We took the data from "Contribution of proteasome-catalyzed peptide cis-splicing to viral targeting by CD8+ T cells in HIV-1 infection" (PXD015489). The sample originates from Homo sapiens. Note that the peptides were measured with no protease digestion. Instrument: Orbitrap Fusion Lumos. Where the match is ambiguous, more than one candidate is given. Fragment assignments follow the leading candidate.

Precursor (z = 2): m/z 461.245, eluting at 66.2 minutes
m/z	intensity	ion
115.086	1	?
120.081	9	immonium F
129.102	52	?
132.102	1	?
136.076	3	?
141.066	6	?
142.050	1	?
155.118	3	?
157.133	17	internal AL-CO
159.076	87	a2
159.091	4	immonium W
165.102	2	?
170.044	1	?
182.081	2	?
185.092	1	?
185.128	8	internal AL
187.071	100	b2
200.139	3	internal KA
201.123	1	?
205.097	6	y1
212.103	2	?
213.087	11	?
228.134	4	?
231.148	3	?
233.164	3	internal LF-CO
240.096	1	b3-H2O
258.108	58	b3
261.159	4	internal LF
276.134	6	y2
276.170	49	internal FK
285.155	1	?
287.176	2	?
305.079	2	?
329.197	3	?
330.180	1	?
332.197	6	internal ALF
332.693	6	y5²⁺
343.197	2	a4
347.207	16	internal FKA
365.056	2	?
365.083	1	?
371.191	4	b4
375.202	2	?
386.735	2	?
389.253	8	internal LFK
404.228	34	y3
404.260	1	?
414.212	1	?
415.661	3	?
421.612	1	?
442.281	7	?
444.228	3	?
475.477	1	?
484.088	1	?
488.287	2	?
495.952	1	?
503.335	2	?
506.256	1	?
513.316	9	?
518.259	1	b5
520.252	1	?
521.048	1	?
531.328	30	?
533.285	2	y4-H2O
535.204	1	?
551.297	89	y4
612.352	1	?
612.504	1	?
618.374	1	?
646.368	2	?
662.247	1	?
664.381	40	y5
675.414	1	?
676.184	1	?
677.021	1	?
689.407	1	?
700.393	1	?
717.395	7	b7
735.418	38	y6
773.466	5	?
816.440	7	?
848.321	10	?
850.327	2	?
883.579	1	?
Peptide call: DAALFKAW
Confidence: 99%
Mods: none | Molecular formula: C45H64N10O11 | Theoretical neutral mass: 920.4756 Da | Share of listed intensity explained: 74% | Bond coverage: 6 of 7 | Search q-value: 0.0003 | From protein: Interferon regulatory factor 4 (IRF4, Q15306)